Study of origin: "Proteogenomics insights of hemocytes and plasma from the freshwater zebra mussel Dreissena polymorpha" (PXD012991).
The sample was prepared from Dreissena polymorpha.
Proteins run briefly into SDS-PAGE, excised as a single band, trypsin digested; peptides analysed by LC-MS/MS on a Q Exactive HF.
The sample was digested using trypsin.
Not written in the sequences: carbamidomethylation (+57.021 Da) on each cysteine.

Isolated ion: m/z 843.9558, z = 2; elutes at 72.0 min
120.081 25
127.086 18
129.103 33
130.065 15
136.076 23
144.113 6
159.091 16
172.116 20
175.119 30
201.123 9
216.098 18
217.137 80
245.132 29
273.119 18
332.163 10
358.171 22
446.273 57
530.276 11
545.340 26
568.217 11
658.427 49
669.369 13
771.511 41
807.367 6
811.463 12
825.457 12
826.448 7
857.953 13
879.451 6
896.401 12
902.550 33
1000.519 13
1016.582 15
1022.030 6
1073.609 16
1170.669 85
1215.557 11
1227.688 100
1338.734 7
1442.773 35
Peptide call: MISQGPGNMILVGTIR
How sure: firm
Close rivals: none found
Modifications: none
Formula: C72H127N21O21S2
Mass error: +0.8 ppm
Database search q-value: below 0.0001
Observed mass: 1685.897 Da
Order not fixed by the main ion series: M1-I2, G13-I15
Assigned peaks: 175.119 y(1) | 201.123 int(IS) | 216.098 int(SQ) | 217.137 a(2) | 245.132 b(2) | 273.119 int(SQG) | 332.163 b(3) | 446.273 y(4) | 545.340 y(5) | 658.427 y(6) | 669.369 y(13)-H2O++ | 771.511 y(7) | 902.550 y(8) | 1016.582 y(9) | 1073.609 y(10) | 1170.669 y(11) | 1227.688 y(12) | 1338.734 y(13)-NH3 | 1442.773 y(14)